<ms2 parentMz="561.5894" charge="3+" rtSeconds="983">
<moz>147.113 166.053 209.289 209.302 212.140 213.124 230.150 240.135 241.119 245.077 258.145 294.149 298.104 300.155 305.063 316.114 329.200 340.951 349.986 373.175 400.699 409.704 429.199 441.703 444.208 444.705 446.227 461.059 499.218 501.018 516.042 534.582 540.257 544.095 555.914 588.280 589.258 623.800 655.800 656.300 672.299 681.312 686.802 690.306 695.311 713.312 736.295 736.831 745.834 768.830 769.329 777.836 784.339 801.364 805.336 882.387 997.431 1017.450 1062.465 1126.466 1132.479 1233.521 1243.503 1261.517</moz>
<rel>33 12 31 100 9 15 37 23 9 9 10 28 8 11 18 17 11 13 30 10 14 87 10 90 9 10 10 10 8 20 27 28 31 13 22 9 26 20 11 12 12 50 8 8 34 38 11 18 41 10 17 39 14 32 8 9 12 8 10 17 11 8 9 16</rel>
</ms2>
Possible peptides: {"KEDALEDTRDSEM[Oxidation]K": "99%"}
PTMs: oxidation on M13; Monoisotopic mass: 1681.7465 Da; Mass error: -0.1 ppm; Backbone bonds with an ion: 9 of 13; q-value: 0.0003; Stretches of unproven order: T8-E12
Ion assignments: y1 147.113, y2 294.149, y7 2+ 441.703, y8 997.431, y8 2+ 499.218, y9 1126.466, y11 2+ 655.800, y12 2+ 713.312, y13 2+ 777.836, b2 258.145, b3 373.175, b4 444.208, b7 801.364, b12 2+ 695.311, b13 2+ 768.830, y4-CH4SO 446.227, y7-CH4SO 2+ 409.704, y9-CH4SO 1062.465, y11-CH4SO 2+ 623.800, y12-CH4SO 2+ 681.312, y13-CH4SO 2+ 745.834, b2-H2O 240.135, b2-NH3 241.119, b7-NH3 784.339, b12-NH3 2+ 686.802, a2 230.150, precursor-CH4SO 3+ 540.257, precursor-NH3 3+ 555.914, internal-ED 245.077, internal-EDA-H2O 298.104, internal-DAL 300.155, internal-EDA 316.114, internal-EDAL 429.199, y11 2+ isotope 656.300, b13 2+ isotope 769.329

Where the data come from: In terms of species, the sample is from Mus musculus. Recorded for this sample: material: cerebrospinal fluid. Cleaved with trypsin. MS instrument: Q Exactive HF | fragmentation: HCD.